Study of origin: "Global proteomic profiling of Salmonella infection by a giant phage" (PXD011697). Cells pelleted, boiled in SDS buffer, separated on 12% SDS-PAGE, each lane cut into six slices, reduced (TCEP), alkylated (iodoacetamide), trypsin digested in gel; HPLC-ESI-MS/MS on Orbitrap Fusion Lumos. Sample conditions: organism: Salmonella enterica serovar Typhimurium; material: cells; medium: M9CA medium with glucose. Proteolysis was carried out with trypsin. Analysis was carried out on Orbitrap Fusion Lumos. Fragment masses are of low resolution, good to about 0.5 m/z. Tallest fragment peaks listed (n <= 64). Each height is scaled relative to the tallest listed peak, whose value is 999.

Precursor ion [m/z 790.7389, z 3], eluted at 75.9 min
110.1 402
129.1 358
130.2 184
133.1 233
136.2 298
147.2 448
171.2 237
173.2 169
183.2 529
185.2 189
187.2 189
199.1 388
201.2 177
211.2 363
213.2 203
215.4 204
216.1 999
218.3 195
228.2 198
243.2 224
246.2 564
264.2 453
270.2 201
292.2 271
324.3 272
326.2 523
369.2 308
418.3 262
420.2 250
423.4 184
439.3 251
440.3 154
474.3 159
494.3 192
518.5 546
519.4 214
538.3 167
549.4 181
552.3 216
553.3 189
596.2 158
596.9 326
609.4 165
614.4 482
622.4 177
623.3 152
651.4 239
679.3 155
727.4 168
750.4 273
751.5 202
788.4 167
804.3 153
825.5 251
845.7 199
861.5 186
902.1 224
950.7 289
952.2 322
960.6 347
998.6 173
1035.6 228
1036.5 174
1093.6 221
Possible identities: {"IDPIIVAPDGSLSGPGMAC(cam)TTVAK": "90%"}
PTMs: carbamidomethylation on C19 | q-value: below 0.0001 | Observed mass: 2369.195 Da
Explained peaks: 129.1 (y1-18) | 147.2 (y1) | 201.2 (a2 or y2-17) | 218.3 (y2) | 326.2 (b3) | 418.3 (y4) | 439.3 (b4) | 518.5 (y10(2+)) | 519.4 (y5) | 552.3 (b5) | 651.4 (b6) | 679.3 (y6) | 750.4 (y7) | 1035.6 (y10) | 1036.5 (y10 M+1)